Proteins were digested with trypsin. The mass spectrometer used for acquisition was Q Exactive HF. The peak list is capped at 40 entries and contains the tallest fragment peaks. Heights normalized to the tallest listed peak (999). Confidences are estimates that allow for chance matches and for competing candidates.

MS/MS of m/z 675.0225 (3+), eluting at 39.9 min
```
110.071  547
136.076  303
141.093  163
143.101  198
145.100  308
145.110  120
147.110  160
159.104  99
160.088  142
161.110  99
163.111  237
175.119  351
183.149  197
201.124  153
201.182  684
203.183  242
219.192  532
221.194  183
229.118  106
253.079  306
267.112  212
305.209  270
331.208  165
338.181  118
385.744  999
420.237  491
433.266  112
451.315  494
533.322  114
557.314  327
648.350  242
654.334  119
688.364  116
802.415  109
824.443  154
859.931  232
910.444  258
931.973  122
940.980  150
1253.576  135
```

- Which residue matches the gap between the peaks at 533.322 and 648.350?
  Gap: 115.028 | Match: aspartate (D) | Residue mass: 115.027

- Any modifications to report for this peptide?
  Reportable modification: yes; an iTRAQ 8-plex tag on the N-terminus and an iTRAQ 8-plex tag on K11.

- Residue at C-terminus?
  Lysine, written K.

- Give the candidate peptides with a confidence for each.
  * [iTRAQ8plex]-DIDFDVEDYRK[iTRAQ8plex] 99%

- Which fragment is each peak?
  136.08 immonium Y
385.74 y(3)++
420.24 b(1)+
451.32 y(1)+
533.32 b(2)+
557.31 y(6)++
648.35 b(3)+
688.36 y(8)++
802.42 y(10)++
910.44 b(5)+
1253.58 b(8)+

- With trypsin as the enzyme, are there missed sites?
  Missed after R10; count 1.

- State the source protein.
  Putative cytosolic non-specific dipeptidase (C7M84_014210, A0A3R7PII9), residues 282 to 292 (shared; other genes: 1).

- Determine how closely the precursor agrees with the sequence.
  Theoretical m/z 675.0246; mass error -3.1 ppm.